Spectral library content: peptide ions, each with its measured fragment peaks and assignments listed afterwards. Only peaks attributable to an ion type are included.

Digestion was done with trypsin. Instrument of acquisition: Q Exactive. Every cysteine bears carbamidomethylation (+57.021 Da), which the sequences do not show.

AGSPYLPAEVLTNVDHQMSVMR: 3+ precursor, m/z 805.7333
175.119 ... 16 y1
216.099 ... 4 b3
298.142 ... 16 int. PAE
300.156 ... 10 int. AEV
330.146 ... 14 int. SPY-H2O
348.156 ... 5 int. SPY
374.210 ... 13 int. PYL
397.212 ... 16 int. PAEV
476.218 ... 4 b5
510.292 ... 5 int. PAEVL
561.309 ... 4 a6
571.292 ... 10 b6-H2O
589.297 ... 8 b6
715.858 ... 4 y12^2
751.376 ... 15 y6
757.377 ... 5 b8
765.390 ... 14 y13^2
829.905 ... 5 y14^2
865.432 ... 13 y15^2
888.429 ... 5 y7
904.943 ... 5 y16-H2O^2
905.439 ... 16 y16-NH3^2
913.953 ... 100 y16^2
970.494 ... 24 y17^2
1003.451 ... 15 y8
1100.562 ... 11 y19^2
1102.524 ... 4 y9
1216.565 ... 17 y10
1317.616 ... 15 y11
1430.693 ... 14 y12
1529.749 ... 4 y13
ID confidence: near certain, 99%

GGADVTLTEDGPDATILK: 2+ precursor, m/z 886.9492
129.103 ... 4 y1-H2O
147.113 ... 7 y1
186.088 ... 15 b3
201.124 ... 6 int. VT
244.094 ... 5 int. GAD
260.198 ... 8 y2
301.116 ... 56 b4
372.190 ... 37 a5
373.283 ... 6 y3
400.183 ... 24 b5
473.238 ... 4 a6
474.331 ... 8 y4
483.222 ... 7 b6-H2O
501.232 ... 18 b6
545.369 ... 21 y5
586.321 ... 4 a7
596.307 ... 18 b7-H2O
614.320 ... 5 b7
814.471 ... 43 y8
929.500 ... 36 y9
1040.536 ... 6 y10-H2O
1058.551 ... 32 y10
1141.569 ... 5 y11-H2O
1159.588 ... 100 y11
1272.680 ... 54 y12
1355.709 ... 8 y13-H2O
1373.723 ... 74 y13
ID confidence: near certain, 99%

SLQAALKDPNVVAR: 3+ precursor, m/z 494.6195
115.087 ... 2 int. AA-CO
143.082 ... 3 int. AA
157.134 ... 5 int. AL-CO
172.109 ... 5 int. QA-CO
173.129 ... 100 a2
175.120 ... 10 y1
185.129 ... 2 int. AL
200.104 ... 9 int. QA
201.124 ... 23 b2
212.103 ... 3 int. PN
213.088 ... 7 int. DP
229.130 ... 2 y2-NH3
242.151 ... 3 int. LQ
242.187 ... 8 int. LK
244.130 ... 4 int. KD
246.157 ... 12 y2
256.167 ... 2 int. AAL
271.141 ... 7 int. QAA
311.172 ... 3 b3-H2O
312.154 ... 2 b3-NH3
328.199 ... 10 y6^2
329.182 ... 9 b3
345.226 ... 20 y3
357.214 ... 4 int. LKD
400.221 ... 3 b4
428.251 ... 6 int. ALKD
441.246 ... 3 y8-NH3^2
444.295 ... 11 y4
449.761 ... 20 y8^2
506.304 ... 10 y9^2
541.824 ... 14 y10^2
558.340 ... 6 y5
568.833 ... 2 y11-NH3^2
577.341 ... 30 y11^2
632.364 ... 13 y12-H2O^2
632.859 ... 23 y12-NH3^2
638.362 ... 2 y6-NH3
641.369 ... 8 y12^2
645.369 ... 4 b13-H2O^2
655.392 ... 75 y6
753.393 ... 2 y7-NH3
770.419 ... 33 y7
827.468 ... 2 b8
881.485 ... 2 y8-NH3
898.514 ... 15 y8
1011.598 ... 5 y9
ID confidence: near certain, 99%

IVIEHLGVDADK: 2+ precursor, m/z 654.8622
102.056 ... 8 immonium E
110.072 ... 25 immonium H
129.103 ... 72 y1-H2O
130.087 ... 29 y1-NH3
147.113 ... 52 y1
185.166 ... 100 a2
213.161 ... 100 b2
262.142 ... 17 y2
333.182 ... 28 y3
380.194 ... 16 int. IEH
427.724 ... 39 y8^2
448.208 ... 10 y4
483.245 ... 18 y9-H2O^2
492.245 ... 7 y9^2
493.278 ... 6 int. IEHL
548.789 ... 73 y10^2
592.351 ... 25 b5
598.325 ... 43 y11^2
604.295 ... 71 y6
717.384 ... 33 y7
854.440 ... 43 y8
976.541 ... 19 b9
983.485 ... 41 y9
1096.570 ... 61 y10
ID confidence: near certain, 99%

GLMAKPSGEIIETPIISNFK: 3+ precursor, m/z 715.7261
171.114 ... 13 b2
183.150 ... 19 int. PI-CO
185.092 ... 9 int. PS
199.108 ... 2 int. TP
199.181 ... 7 int. II-CO
200.140 ... 9 int. AK
202.082 ... 3 int. SN
211.146 ... 12 int. PI
215.139 ... 6 int. EI-CO
227.176 ... 4 int. II
243.134 ... 15 int. EI
294.182 ... 8 y2
302.155 ... 14 b3
324.229 ... 4 int. PII
345.194 ... 8 a4
371.156 ... 7 int. PSGE
373.190 ... 13 b4
408.226 ... 11 y3
409.743 ... 39 y7^2
451.264 ... 3 y8-H2O^2
460.269 ... 10 y8^2
484.244 ... 11 int. PSGEI
495.258 ... 38 y4
597.326 ... 8 int. PSGEII
608.343 ... 37 y5
721.425 ... 15 y6
742.393 ... 3 b8
818.479 ... 100 y7
871.438 ... 67 b9
902.501 ... 19 y8-NH3
919.526 ... 49 y8
956.524 ... 7 a10
966.509 ... 2 b10-H2O
984.522 ... 95 b10
988.036 ... 2 y18^2
1030.557 ... 13 y9-H2O
1048.570 ... 33 y9
1097.611 ... 16 b11
1143.638 ... 4 y10-H2O
1161.655 ... 9 y10
1226.650 ... 4 b12
1309.683 ... 2 b13-H2O
ID confidence: near certain, 99%